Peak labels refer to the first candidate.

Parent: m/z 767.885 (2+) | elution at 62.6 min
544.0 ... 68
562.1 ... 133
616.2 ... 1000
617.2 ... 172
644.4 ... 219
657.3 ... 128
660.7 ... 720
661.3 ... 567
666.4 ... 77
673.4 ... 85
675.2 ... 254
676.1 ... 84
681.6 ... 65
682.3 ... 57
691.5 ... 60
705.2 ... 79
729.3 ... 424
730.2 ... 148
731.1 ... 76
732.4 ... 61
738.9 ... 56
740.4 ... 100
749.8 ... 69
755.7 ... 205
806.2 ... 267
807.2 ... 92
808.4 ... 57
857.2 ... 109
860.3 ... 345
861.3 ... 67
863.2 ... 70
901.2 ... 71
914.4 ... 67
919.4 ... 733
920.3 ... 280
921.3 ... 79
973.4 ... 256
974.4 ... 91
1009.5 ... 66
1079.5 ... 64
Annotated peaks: 616.2 [y(6)], 729.3 [y(7)], 860.3 [y(8)], 973.4 [y(9)], 660.7 [y(12) 2+], 562.1 [b(5)], 675.2 [b(6)], 806.2 [b(7)], 919.4 [b(8)], 544.0 [b(5)-H2O], 657.3 [b(6)-H2O], 617.2 [y(6) 13C], 676.1 [b(6) 13C], 730.2 [y(7) 13C], 807.2 [b(7) 13C], 861.3 [y(8) 13C], 920.3 [b(8) 13C], 974.4 [y(9) 13C]
Proposed sequence: VDPSYLMLPGESAR
Conf.: fairly confident, 90%
Modified residues: none
Elemental formula: C67H107N17O22S
Calculated monoisotopic mass: 1533.7497 Da
Backbone bonds with an ion: 5 of 13
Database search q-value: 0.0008

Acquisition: Proteins were proteolysed with trypsin. Precursor fragmentation: CID. The fragment scans are low resolution (about ±0.5 m/z).